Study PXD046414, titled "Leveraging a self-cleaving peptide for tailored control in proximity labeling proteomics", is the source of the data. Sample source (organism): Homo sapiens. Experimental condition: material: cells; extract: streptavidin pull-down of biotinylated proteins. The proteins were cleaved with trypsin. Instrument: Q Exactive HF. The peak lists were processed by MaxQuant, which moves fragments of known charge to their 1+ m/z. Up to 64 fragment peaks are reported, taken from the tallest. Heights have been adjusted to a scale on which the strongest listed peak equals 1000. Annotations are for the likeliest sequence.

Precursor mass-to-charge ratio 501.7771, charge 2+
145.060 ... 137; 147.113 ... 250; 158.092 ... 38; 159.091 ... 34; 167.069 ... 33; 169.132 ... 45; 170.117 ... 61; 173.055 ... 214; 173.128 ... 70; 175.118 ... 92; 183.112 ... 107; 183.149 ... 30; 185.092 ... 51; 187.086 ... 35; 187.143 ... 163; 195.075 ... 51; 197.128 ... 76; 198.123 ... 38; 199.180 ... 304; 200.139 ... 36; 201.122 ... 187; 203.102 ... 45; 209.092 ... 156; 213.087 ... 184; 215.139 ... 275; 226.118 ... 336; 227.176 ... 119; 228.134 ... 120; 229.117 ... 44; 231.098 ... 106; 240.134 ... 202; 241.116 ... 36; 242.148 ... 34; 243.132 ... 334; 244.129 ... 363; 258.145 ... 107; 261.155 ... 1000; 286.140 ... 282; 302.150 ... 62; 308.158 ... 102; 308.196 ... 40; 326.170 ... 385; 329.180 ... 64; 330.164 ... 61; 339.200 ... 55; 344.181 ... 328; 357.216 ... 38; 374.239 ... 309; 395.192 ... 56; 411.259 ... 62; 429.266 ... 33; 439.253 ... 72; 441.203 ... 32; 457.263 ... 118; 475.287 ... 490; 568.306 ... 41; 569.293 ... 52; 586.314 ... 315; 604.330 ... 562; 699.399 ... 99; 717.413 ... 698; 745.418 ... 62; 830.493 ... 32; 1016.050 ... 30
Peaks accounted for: 147.113: y1 | 261.155: y2 | 374.239: y3 | 475.287: y4 | 604.330: y5 | 717.413: y6 | 830.493: y7 | 173.055: b2 | 286.140: b3 | 244.129: y2-NH3 | 357.216: y3-NH3 | 586.314: y5-H2O | 699.399: y6-H2O | 145.060: a2 | 258.145: a3 | 187.143: int(TL-CO) | 197.128: int(TL-H2O) | 199.180: int(IL-CO) | 200.139: int(LN-CO) | 201.122: int(DI-CO) | 203.102: int(ET-CO) | 213.087: int(ET-H2O) | 215.139: int(TL) | 227.176: int(IL) | 228.134: int(LN) | 229.117: int(DI) | 231.098: int(ET) | 243.132: int(LE) | 326.170: int(LET-H2O) | 329.180: int(TLN) | 344.181: int(LET) | 457.263: int(ILET)
Top hit: GDILETLNK
Certainty: near certain, 99%
Other contenders: none close
PTMs: none | Molecular formula: C43H75N11O16 | Theoretical neutral mass: 1001.5393 Da | Mass error: +0.3 ppm | Explained intensity: 78% | Cleavages seen: 7 of 8 | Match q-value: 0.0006 | From protein: Mitotic deacetylase-associated SANT domain protein (MIDEAS, Q6PJG2) | Protein positions: 800-808 | Organism: Homo sapiens | Measured neutral mass: 1001.540 Da